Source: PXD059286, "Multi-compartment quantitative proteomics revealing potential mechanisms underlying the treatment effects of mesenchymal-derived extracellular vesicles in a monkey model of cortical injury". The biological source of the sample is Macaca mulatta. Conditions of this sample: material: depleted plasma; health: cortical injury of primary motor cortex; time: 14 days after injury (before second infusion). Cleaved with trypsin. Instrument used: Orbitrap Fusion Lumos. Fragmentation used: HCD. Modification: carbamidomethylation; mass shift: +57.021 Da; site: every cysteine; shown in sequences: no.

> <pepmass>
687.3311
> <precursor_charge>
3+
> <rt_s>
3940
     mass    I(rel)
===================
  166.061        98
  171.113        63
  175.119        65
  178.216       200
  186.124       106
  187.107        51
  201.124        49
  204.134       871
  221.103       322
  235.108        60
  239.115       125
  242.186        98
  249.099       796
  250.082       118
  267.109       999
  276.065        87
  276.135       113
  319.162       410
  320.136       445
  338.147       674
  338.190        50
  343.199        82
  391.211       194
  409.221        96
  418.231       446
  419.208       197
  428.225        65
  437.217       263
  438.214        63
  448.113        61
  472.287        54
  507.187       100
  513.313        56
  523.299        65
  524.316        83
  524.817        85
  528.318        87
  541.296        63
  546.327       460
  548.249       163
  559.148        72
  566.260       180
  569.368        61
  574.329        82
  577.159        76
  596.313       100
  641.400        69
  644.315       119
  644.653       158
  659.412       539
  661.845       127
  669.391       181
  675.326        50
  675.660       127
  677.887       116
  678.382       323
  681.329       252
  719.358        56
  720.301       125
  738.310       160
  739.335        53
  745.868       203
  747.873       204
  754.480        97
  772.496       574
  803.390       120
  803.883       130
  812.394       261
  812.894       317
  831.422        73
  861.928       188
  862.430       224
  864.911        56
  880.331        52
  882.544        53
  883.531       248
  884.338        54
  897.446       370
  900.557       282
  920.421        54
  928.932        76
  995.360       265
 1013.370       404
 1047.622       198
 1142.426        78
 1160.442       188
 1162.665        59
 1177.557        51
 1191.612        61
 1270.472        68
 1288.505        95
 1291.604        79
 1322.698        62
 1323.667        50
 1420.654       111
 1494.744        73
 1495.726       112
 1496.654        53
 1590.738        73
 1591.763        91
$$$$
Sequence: EHAVEGDCDFQLLKVN[+0.9840]GK
Confidence in the match: near certain, 99%
Molecular formula: C88H138N24O31S | Share of listed intensity explained: 76% | Order not shown by the fragments: G17-K18
Identified fragments:
- int(AV), 171.113
- y2-H2O, 186.124
- y2-NH3, 187.107
- y2, 204.134
- a2, 239.115
- int(LK), 242.186
- b2-H2O, 249.099
- b2, 267.109
- int(DC), 276.065
- int(FQ), 276.135
- y3, 319.162
- b3-H2O, 320.136
- b3, 338.147
- int(KVN[+0.9840]), 343.199
- a4, 409.221
- y4, 418.231
- b4-H2O, 419.208
- b4, 437.217
- int(GDCD), 448.113
- b9++, 507.187
- y9++, 524.316
- y9++ iso1, 524.817
- y5, 546.327
- b5-H2O, 548.249
- b5, 566.260
- y17+++, 644.315
- y17+++ iso1, 644.653
- y6, 659.412
- y11++, 661.845
- precursor-H2O+++, 681.329
- y12++, 719.358
- b7-H2O, 720.301
- b7, 738.310
- y13++, 747.873
- y7, 772.496
- y14-H2O++, 803.390
- y14-NH3++, 803.883
- y14++, 812.394
- y14++ iso1, 812.894
- y15++, 861.928
- y15++ iso1, 862.430
- b8-H2O, 880.331
- y8-NH3, 883.531
- y16++, 897.446
- y8, 900.557
- b16-NH3++, 920.421
- b16++, 928.932
- b9-H2O, 995.360
- b9, 1013.370
- y9, 1047.622
- b10-H2O, 1142.426
- b10, 1160.442
- y10, 1162.665
- b11-H2O, 1270.472
- b11, 1288.505
- y11, 1322.698
- y13, 1494.744
- b13-H2O, 1496.654